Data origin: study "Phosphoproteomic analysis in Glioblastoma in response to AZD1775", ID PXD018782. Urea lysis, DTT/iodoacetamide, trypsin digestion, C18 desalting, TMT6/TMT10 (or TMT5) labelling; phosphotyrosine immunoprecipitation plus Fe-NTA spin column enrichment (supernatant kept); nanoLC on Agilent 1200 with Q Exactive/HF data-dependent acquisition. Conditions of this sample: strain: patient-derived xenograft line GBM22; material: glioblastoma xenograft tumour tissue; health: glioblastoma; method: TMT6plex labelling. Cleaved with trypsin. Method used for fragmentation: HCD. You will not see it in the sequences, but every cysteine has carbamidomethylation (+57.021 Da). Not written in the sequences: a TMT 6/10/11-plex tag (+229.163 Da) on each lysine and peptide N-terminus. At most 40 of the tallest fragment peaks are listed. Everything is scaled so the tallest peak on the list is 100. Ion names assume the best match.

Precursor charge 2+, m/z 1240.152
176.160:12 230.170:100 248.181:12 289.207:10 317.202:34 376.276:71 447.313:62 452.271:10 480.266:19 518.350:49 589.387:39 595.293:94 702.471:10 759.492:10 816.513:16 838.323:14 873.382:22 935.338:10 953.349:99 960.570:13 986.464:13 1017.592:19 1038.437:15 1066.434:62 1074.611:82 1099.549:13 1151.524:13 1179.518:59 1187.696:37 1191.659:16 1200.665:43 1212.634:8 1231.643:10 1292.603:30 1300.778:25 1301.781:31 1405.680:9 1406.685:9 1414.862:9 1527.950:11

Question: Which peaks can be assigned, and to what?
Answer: 376.276 y1, 447.313 y2, 518.350 y3, 589.387 y4, 702.471 y5, 759.492 y6, 816.513 y7, 960.570 y9, 1017.592 y10, 1074.611 y11, 1187.696 y12, 1300.778 y13, 317.202 b1, 480.266 b2, 595.293 b3, 838.323 b4, 953.349 b5, 1066.434 b6, 1179.518 b7, 1292.603 b8, 1405.680 b9, 935.338 b5-H2O, 289.207 a1, 452.271 a2, 1038.437 a6, 1151.524 a7, 1231.643 parent-NH3++, 230.170 cleaved tag, 1301.781 y13 isotope, 1406.685 b9 isotope

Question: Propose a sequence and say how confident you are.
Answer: SYDY(+79.97)DLIIIGGGSGGLAAAK
Conf.: 0.99
Lower-ranked matches: none